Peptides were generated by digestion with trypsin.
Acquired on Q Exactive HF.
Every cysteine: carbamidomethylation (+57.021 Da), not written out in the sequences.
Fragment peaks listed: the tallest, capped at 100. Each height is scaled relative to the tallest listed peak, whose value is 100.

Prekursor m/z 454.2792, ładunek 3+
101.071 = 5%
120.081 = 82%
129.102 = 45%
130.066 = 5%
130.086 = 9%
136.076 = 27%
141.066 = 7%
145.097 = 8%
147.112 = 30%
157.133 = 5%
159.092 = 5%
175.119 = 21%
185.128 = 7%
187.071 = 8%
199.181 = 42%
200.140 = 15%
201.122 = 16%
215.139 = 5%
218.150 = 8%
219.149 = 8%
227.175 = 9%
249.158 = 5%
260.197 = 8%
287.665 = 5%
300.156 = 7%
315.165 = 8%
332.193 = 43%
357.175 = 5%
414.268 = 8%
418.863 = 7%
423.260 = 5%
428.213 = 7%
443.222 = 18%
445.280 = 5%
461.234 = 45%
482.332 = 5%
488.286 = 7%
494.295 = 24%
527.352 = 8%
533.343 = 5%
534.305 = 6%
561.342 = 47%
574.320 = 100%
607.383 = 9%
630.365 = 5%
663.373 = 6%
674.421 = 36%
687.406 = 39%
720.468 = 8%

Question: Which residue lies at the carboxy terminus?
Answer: Lysine [K].

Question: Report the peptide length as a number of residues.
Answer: Peptide length = 12 residues.

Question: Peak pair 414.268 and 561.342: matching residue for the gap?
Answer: Gap of 147.074 observed, consistent with residue mass 147.068 for phenylalanine (F).

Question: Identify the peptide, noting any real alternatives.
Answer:
1) TKALFLLLENAK	0.99

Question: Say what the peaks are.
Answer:
120.081	imm F
129.102	y1-H2O
130.086	y1-NH3
147.112	y1
157.133	internal AL-CO
185.128	internal AL
199.181	internal LL-CO
200.140	y2-H2O
201.122	y2-NH3
218.150	y2
227.175	internal LL
287.665	y5++
315.165	y3-NH3
332.193	y3
357.175	internal LEN
414.268	b4
428.213	internal LENA
443.222	y4-H2O
445.280	internal ALFL
461.234	y4
533.343	a5
561.342	b5
574.320	y5
674.421	b6
687.406	y6
Looks chimeric with: ADLIAYLK (2+, m/z 453.77): b2 187.071, y2 260.197, b3 300.156, y3 423.260, y4 494.295, y5 607.383, y6 720.468